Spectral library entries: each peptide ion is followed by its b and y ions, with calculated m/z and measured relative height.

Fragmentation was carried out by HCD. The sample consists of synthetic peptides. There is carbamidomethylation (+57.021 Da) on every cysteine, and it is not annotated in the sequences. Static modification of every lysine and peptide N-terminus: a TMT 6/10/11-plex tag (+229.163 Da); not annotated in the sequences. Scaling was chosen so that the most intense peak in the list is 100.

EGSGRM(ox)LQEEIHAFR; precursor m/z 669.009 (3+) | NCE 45
mz:175.119 height:100 annotation:y1; mz:265.645 height:10 annotation:y4++; mz:322.187 height:33 annotation:y2
mz:358.698 height:24 annotation:b5++; mz:359.213 height:33 annotation:b1; mz:393.224 height:33 annotation:y3
mz:416.234 height:16 annotation:b2; mz:451.230 height:5 annotation:y7++; mz:503.266 height:27 annotation:b3
mz:530.283 height:36 annotation:y4; mz:552.787 height:1 annotation:b8++; mz:560.288 height:28 annotation:b4
mz:617.308 height:5 annotation:b9++; mz:643.367 height:34 annotation:y5; mz:681.830 height:10 annotation:b10++
mz:716.389 height:2 annotation:b5; mz:772.410 height:27 annotation:y6; mz:901.453 height:25 annotation:y7
mz:1029.511 height:19 annotation:y8; mz:1142.595 height:24 annotation:y9; mz:1362.652 height:2 annotation:b10

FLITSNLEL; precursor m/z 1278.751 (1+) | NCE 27
mz:377.239 height:22 annotation:b1; mz:490.323 height:48 annotation:b2; mz:603.407 height:88 annotation:b3
mz:704.454 height:57 annotation:b4; mz:791.486 height:34 annotation:b5; mz:902.519 height:3 annotation:y8
mz:905.529 height:61 annotation:b6; mz:1018.613 height:85 annotation:b7; mz:1147.656 height:100 annotation:b8

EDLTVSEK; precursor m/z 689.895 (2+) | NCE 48
mz:359.213 height:26 annotation:b1; mz:376.276 height:22 annotation:y1; mz:474.240 height:100 annotation:b2
mz:505.318 height:5 annotation:y2; mz:587.324 height:20 annotation:b3; mz:592.350 height:12 annotation:y3
mz:688.371 height:17 annotation:b4; mz:691.419 height:4 annotation:y4; mz:787.440 height:3 annotation:b5
mz:792.466 height:3 annotation:y5; mz:874.472 height:1 annotation:b6; mz:905.551 height:1 annotation:y6

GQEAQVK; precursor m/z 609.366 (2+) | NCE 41
mz:287.192 height:30 annotation:b1; mz:376.276 height:100 annotation:y1; mz:415.250 height:30 annotation:b2
mz:475.344 height:47 annotation:y2; mz:544.293 height:70 annotation:b3; mz:603.403 height:24 annotation:y3
mz:615.330 height:54 annotation:b4; mz:674.440 height:40 annotation:y4; mz:743.389 height:90 annotation:b5
mz:842.457 height:32 annotation:b6

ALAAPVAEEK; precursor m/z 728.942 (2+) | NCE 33
mz:301.207 height:44 annotation:b1; mz:376.276 height:26 annotation:y1; mz:414.291 height:45 annotation:b2
mz:451.263 height:5 annotation:y6++; mz:485.328 height:77 annotation:b3; mz:486.782 height:1 annotation:y7++
mz:505.318 height:23 annotation:y2; mz:556.366 height:100 annotation:b4; mz:634.361 height:15 annotation:y3
mz:653.418 height:2 annotation:b5; mz:705.398 height:23 annotation:y4; mz:752.487 height:11 annotation:b6
mz:804.466 height:5 annotation:y5; mz:823.524 height:7 annotation:b7; mz:901.519 height:95 annotation:y6
mz:952.567 height:8 annotation:b8; mz:972.556 height:30 annotation:y7; mz:1043.593 height:27 annotation:y8
mz:1081.609 height:9 annotation:b9; mz:1156.677 height:15 annotation:y9

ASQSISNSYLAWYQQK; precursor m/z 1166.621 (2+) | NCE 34
mz:301.207 height:47 annotation:b1; mz:376.276 height:100 annotation:y1; mz:388.239 height:41 annotation:b2
mz:504.334 height:78 annotation:y2; mz:516.298 height:59 annotation:b3; mz:603.330 height:84 annotation:b4
mz:632.393 height:75 annotation:y3; mz:716.414 height:62 annotation:b5; mz:795.456 height:100 annotation:y4
mz:803.446 height:38 annotation:b6; mz:917.489 height:31 annotation:b7; mz:981.536 height:53 annotation:y5
mz:1004.521 height:31 annotation:b8; mz:1052.573 height:56 annotation:y6; mz:1165.657 height:25 annotation:y7
mz:1280.668 height:41 annotation:b10; mz:1328.720 height:12 annotation:y8; mz:1351.706 height:47 annotation:b11
mz:1415.752 height:12 annotation:y9; mz:1537.785 height:9 annotation:b12; mz:1616.827 height:12 annotation:y11

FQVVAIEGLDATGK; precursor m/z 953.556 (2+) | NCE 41
mz:376.276 height:57 annotation:y1; mz:377.239 height:46 annotation:b1; mz:433.297 height:23 annotation:y2
mz:505.297 height:100 annotation:b2; mz:534.345 height:17 annotation:y3; mz:604.366 height:58 annotation:b3
mz:605.382 height:40 annotation:y4; mz:703.434 height:45 annotation:b4; mz:720.409 height:9 annotation:y5
mz:774.471 height:39 annotation:b5; mz:833.493 height:3 annotation:y6; mz:887.555 height:8 annotation:b6
mz:890.514 height:13 annotation:y7; mz:1016.598 height:8 annotation:b7; mz:1019.557 height:7 annotation:y8
mz:1073.619 height:3 annotation:b8; mz:1132.641 height:4 annotation:y9; mz:1203.678 height:5 annotation:y10
mz:1301.730 height:4 annotation:b10; mz:1302.747 height:4 annotation:y11; mz:1401.815 height:1 annotation:y12

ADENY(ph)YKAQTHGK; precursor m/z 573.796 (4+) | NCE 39
mz:285.682 height:41 annotation:y3++; mz:301.207 height:5 annotation:b1; mz:336.206 height:11 annotation:y4++
mz:376.276 height:12 annotation:y1; mz:400.235 height:2 annotation:y5++; mz:416.234 height:23 annotation:b2
mz:433.297 height:100 annotation:y2; mz:435.753 height:4 annotation:y6++; mz:464.278 height:2 annotation:y8+++
mz:545.277 height:17 annotation:b3; mz:570.356 height:32 annotation:y3; mz:583.303 height:1 annotation:y10+++
mz:614.382 height:7 annotation:y7++; mz:626.317 height:1 annotation:y11+++; mz:659.320 height:25 annotation:b4
mz:671.404 height:15 annotation:y4; mz:695.914 height:5 annotation:y8++; mz:711.839 height:20 annotation:b7++
mz:747.358 height:13 annotation:b8++; mz:799.462 height:3 annotation:y5; mz:811.387 height:12 annotation:b9++
mz:861.911 height:2 annotation:b10++; mz:870.500 height:2 annotation:y6; mz:902.349 height:8 annotation:b5
mz:1065.413 height:2 annotation:b6

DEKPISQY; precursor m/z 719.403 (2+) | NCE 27
mz:310.140 height:3 annotation:y2; mz:345.197 height:24 annotation:b1; mz:397.172 height:4 annotation:y3
mz:464.779 height:5 annotation:b4++; mz:474.240 height:17 annotation:b2; mz:521.321 height:57 annotation:b5++
mz:564.837 height:41 annotation:b6++; mz:607.309 height:14 annotation:y5; mz:628.866 height:100 annotation:b7++
mz:831.498 height:17 annotation:b3; mz:964.567 height:12 annotation:y6; mz:1041.635 height:7 annotation:b5
mz:1093.609 height:14 annotation:y7; mz:1128.667 height:5 annotation:b6

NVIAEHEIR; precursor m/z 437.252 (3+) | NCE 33
mz:175.119 height:12 annotation:y1; mz:277.656 height:37 annotation:y4++; mz:288.203 height:28 annotation:y2
mz:342.177 height:3 annotation:y5++; mz:344.213 height:37 annotation:b1; mz:377.696 height:6 annotation:y6++
mz:417.246 height:27 annotation:y3; mz:434.238 height:1 annotation:y7++; mz:443.282 height:100 annotation:b2
mz:447.256 height:6 annotation:b6++; mz:511.777 height:3 annotation:b7++; mz:554.305 height:32 annotation:y4
mz:556.366 height:26 annotation:b3; mz:627.403 height:19 annotation:b4; mz:683.347 height:14 annotation:y5
mz:754.384 height:27 annotation:y6; mz:756.445 height:13 annotation:b5; mz:867.468 height:2 annotation:y7

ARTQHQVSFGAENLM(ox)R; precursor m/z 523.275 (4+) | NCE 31
mz:175.119 height:11 annotation:y1; mz:218.123 height:2 annotation:y3++; mz:275.144 height:2 annotation:y4++
mz:317.849 height:26 annotation:b6+++; mz:322.154 height:16 annotation:y2; mz:339.666 height:2 annotation:y5++
mz:350.872 height:13 annotation:b7+++; mz:375.184 height:3 annotation:y6++; mz:379.882 height:32 annotation:b8+++
mz:403.695 height:1 annotation:y7++; mz:412.240 height:29 annotation:b5++; mz:428.905 height:4 annotation:b9+++
mz:435.238 height:15 annotation:y3; mz:447.912 height:31 annotation:b10+++; mz:471.591 height:3 annotation:b11+++
mz:476.270 height:61 annotation:b6++; mz:514.606 height:3 annotation:b12+++; mz:525.804 height:40 annotation:b7++
mz:549.281 height:39 annotation:y4; mz:552.620 height:2 annotation:b13+++; mz:569.320 height:70 annotation:b8++
mz:590.315 height:2 annotation:b14+++; mz:597.297 height:4 annotation:y15+++; mz:642.854 height:20 annotation:b9++
mz:671.365 height:100 annotation:b10++; mz:678.324 height:28 annotation:y5; mz:706.883 height:47 annotation:b11++
mz:749.361 height:11 annotation:y6; mz:771.405 height:16 annotation:b12++; mz:806.383 height:27 annotation:y7
mz:823.474 height:2 annotation:b5; mz:828.426 height:8 annotation:b13++; mz:953.451 height:8 annotation:y8
mz:1040.483 height:5 annotation:y9

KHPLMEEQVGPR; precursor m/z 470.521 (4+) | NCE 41
mz:175.119 height:15 annotation:y1; mz:242.167 height:3 annotation:b2+++; mz:272.172 height:6 annotation:y2
mz:274.518 height:2 annotation:b3+++; mz:294.218 height:12 annotation:b1++; mz:312.213 height:2 annotation:b4+++
mz:329.193 height:33 annotation:y3; mz:362.747 height:100 annotation:b2++; mz:411.274 height:14 annotation:b3++
mz:428.262 height:22 annotation:y4; mz:467.816 height:36 annotation:b4++; mz:533.336 height:13 annotation:b5++
mz:556.320 height:8 annotation:y5; mz:587.428 height:11 annotation:b1; mz:597.857 height:14 annotation:b6++
mz:662.378 height:5 annotation:b7++; mz:685.363 height:6 annotation:y6; mz:724.487 height:6 annotation:b2
mz:814.405 height:4 annotation:y7; mz:945.446 height:3 annotation:y8